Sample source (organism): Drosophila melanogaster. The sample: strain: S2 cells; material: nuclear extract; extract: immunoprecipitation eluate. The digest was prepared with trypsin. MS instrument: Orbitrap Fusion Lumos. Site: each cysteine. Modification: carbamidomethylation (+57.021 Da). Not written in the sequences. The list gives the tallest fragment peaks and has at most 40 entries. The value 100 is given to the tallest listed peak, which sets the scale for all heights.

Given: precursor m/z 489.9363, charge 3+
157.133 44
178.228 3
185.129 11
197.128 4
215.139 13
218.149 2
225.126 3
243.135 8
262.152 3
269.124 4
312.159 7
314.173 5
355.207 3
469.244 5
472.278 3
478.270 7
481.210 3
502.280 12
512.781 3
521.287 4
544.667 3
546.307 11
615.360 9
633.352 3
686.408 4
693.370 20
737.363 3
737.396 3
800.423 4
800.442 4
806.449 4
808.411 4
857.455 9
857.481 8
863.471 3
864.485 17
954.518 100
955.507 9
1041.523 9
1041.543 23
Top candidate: AIELSPGNALFHAK
Posterior probability: 99%
Modified residues: none
Precursor error: -0.7 ppm
Matched intensity: 67%
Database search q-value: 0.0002
Source protein: Hsc70-interacting protein 2 (HIP-R, Q86DS1)
Protein positions: 152-165
Precursor neutral mass: 1466.787 Da
Residues whose order the peaks leave open: A1-I2, A13-K14
Assignments: 157.13 is a2, 185.13 is b2, 215.14 is internal IE-28, 218.15 is y2, 225.13 is internal IE-18, 243.14 is internal IE, 269.12 is internal PGN, 314.17 is b3, 355.21 is y3, 469.24 is y9-17(2+), 502.28 is y4, 521.29 is y10(2+), 615.36 is y5, 686.41 is y6, 800.44 is y7, 857.46 is y8, 954.52 is y9, 1041.54 is y10